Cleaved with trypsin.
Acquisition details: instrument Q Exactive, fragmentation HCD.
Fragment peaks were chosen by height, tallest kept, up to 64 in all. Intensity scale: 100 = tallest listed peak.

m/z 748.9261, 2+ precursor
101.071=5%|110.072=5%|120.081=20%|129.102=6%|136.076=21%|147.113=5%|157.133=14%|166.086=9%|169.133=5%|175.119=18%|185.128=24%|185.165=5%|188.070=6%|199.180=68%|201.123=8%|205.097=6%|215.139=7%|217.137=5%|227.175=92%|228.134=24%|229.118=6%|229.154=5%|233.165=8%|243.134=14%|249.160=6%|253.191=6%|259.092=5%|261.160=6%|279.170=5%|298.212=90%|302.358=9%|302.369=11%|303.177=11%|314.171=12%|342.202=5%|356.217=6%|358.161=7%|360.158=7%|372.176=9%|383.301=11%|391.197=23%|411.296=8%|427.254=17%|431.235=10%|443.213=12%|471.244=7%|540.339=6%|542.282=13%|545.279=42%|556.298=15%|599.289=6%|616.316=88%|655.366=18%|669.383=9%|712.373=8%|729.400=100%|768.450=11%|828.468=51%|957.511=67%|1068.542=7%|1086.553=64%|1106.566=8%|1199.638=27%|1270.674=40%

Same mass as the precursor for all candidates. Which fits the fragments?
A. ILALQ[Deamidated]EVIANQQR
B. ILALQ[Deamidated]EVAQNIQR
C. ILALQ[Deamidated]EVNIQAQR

A
Count the b and y ions that match: 17 for A, 14 for B and 14 for C.

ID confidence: confident, 99%
Assigned peaks:
101.07,imm Q
157.13,int LA-CO
175.12,y1
185.13,int LA
199.18,a2
201.12,int EV-CO
215.14,int LQ[Deamidated]-CO
227.18,b2
229.12,int EV
243.13,int LQ[Deamidated]
259.09,int Q[Deamidated]E
298.21,b3
303.18,y2
314.17,int ALQ[Deamidated]
342.20,int EVI
358.16,int Q[Deamidated]EV
372.18,int LQ[Deamidated]E
383.30,a4
411.30,b4
427.25,int LALQ[Deamidated]
431.24,y3
443.21,int ALQ[Deamidated]E
471.24,int LQ[Deamidated]EV
540.34,b5
545.28,y4
599.29,y5-NH3
616.32,y5
669.38,b6
712.37,y6-NH3
729.40,y6
768.45,b7
828.47,y7
957.51,y8
1068.54,y9-H2O
1086.55,y9
1199.64,y10
1270.67,y11